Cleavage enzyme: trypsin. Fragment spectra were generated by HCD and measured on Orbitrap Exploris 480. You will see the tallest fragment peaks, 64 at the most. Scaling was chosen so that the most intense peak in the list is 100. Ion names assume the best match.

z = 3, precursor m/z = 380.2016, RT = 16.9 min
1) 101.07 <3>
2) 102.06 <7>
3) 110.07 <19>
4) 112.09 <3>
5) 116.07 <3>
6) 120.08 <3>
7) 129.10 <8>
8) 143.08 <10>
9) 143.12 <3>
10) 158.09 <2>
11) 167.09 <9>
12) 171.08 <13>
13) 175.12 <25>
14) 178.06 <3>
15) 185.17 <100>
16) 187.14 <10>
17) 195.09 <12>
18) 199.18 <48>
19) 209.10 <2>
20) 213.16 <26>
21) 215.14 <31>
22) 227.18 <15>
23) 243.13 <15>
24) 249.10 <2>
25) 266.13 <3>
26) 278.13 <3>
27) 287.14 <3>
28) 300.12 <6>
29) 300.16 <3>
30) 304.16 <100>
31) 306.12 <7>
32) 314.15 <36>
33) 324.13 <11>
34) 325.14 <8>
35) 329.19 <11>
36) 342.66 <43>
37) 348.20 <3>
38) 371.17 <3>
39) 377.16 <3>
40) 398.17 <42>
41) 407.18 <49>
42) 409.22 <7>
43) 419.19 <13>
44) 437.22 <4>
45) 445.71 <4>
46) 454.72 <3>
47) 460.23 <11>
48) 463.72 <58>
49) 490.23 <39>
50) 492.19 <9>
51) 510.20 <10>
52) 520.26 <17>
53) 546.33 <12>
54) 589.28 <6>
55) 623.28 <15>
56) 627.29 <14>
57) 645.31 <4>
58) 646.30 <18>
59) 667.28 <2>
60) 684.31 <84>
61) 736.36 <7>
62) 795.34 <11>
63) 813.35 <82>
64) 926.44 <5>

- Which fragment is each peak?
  {"102.06": "imm E", "110.07": "imm H", "112.09": "imm R-17", "158.09": "y1-17", "167.09": "int(GH-28)", "175.12": "y1", "185.17": "a2", "195.09": "int(GH)", "199.18": "int(LI-28)", "209.10": "int(HA)", "213.16": "b2", "215.14": "int(IE-28)", "227.18": "int(LI)", "243.13": "int(IE)", "266.13": "int(GHA)", "287.14": "y2-17", "300.16": "int(IEG)", "304.16": "y2", "306.12": "int(EGH-18)", "314.15": "y5(2+)", "324.13": "int(EGH)", "342.66": "y6(2+)", "398.17": "y7-18(2+)", "407.18": "y7(2+)", "419.19": "y3", "437.22": "int(IEGH)", "454.72": "y8-18(2+)", "463.72": "y8(2+)", "490.23": "y4", "520.26": "y9(2+)", "627.29": "y5", "667.28": "y6-17", "684.31": "y6", "795.34": "y7-18", "813.35": "y7", "926.44": "y8"}

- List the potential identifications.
  1) VLIEGHADER, 99%

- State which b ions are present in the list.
  b2.

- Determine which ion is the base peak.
  The signal at m/z 304.16 corresponds to y2, namely the last 2 residues (ER), charge 1+.

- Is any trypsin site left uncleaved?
  Zero missed sites.

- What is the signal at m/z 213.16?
  The peak at m/z 213.16 is b2: the first 2 residues (VL), charge 1+.